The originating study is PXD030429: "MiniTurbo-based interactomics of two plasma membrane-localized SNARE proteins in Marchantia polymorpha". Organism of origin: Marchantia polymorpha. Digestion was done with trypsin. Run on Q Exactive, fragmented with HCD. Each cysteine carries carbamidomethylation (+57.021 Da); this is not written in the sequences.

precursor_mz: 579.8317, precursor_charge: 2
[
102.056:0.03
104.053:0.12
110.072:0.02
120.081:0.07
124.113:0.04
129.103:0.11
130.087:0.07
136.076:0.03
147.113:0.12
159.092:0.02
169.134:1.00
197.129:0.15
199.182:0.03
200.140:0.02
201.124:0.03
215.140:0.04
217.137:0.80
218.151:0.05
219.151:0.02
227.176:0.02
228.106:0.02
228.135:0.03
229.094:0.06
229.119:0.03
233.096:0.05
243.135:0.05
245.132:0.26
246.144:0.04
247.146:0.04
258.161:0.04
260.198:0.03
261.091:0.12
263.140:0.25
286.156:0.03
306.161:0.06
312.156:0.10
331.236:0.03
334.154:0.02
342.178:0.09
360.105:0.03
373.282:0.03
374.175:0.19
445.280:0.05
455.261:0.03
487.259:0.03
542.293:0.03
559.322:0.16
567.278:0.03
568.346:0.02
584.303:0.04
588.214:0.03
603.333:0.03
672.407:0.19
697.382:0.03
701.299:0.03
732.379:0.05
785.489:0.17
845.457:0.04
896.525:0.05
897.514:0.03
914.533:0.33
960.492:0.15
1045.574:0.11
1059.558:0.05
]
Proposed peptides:
1) IMELINNIAK (99%)
Modifications: none | Theoretical neutral mass: 1157.6478 Da | Precursor error: +0.9 ppm | Explained intensity: 58% | Backbone bonds with an ion: 9 of 9 | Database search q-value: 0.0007 | Measured neutral mass: 1157.649 Da | Specificity: one end was not made by the enzyme | Stretches of unproven order: none
Labelled peaks:
- Imm-E, 102.056
- Imm-M, 104.053
- y1-H2O+, 129.103
- y1-NH3+, 130.087
- y1+, 147.113
- int(LI-CO), 199.182
- y2-H2O+, 200.140
- y2-NH3+, 201.124
- int(EL-CO), 215.140
- a2+, 217.137
- y2+, 218.151
- int(LI), 227.176
- int(IN), 228.135
- int(NN), 229.094
- int(ME-CO), 233.096
- int(EL), 243.135
- b2+, 245.132
- int(ME), 261.091
- y3+, 331.236
- int(INN), 342.178
- b3+, 374.175
- y4+, 445.280
- int(LINN), 455.261
- b4+, 487.259
- y5-NH3+, 542.293
- y5+, 559.322
- y6+, 672.407
- y7+, 785.489
- y8-H2O+, 896.525
- y8-NH3+, 897.514
- y8+, 914.533
- y9+, 1045.574